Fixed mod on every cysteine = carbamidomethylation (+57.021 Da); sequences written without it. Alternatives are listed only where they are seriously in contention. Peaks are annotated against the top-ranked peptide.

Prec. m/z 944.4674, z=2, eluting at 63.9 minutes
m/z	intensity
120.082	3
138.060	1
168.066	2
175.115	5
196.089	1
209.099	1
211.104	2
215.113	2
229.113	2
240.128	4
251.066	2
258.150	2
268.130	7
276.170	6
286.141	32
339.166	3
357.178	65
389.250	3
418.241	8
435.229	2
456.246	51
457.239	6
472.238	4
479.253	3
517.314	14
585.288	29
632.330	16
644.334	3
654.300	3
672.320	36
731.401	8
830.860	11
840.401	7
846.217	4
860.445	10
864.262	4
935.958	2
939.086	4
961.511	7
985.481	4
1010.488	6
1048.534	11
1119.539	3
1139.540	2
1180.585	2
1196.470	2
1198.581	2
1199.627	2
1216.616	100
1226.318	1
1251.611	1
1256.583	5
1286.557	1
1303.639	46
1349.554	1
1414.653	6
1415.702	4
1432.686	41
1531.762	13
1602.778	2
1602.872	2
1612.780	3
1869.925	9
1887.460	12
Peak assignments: 175.12 y_1, 276.17 y_2, 389.25 y_3, 517.31 y_4, 632.33 y_5, 731.40 y_6, 860.45 y_7, 961.51 y_8, 1048.53 y_9, 1216.62 y_11, 1303.64 y_12, 1432.69 y_13, 1531.76 y_14, 1602.78 y_15, 286.14 b_3, 357.18 b_4, 456.25 b_5, 585.29 b_6, 672.32 b_7, 840.40 b_9, 1256.58 b_13, 1612.78 b_16, 1414.65 y_13-H2O, 268.13 b_3-H2O, 339.17 b_4-H2O, 654.30 b_7-H2O, 1010.49 b_11-H2O, 1139.54 b_12-H2O, 258.15 a_3, 935.96 precursor-NH3²⁺
Candidates, best first:
#1 [+42.0106]-ATAAVESPASTEVDQLTR | 99%
Modifications: acetylation on the N-terminus
Formula: C78H130N22O32
Calculated monoisotopic mass: 1886.9222 Da
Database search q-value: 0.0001
Precursor neutral mass: 1886.920 Da
Residues whose order the peaks leave open: A1-A3, P8-A9

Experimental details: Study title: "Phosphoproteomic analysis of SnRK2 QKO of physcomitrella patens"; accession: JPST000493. Conditions of this sample: organism: Physcomitrella patens. The proteins were cleaved with trypsin. Mass spectrometer used: TripleTOF 5600.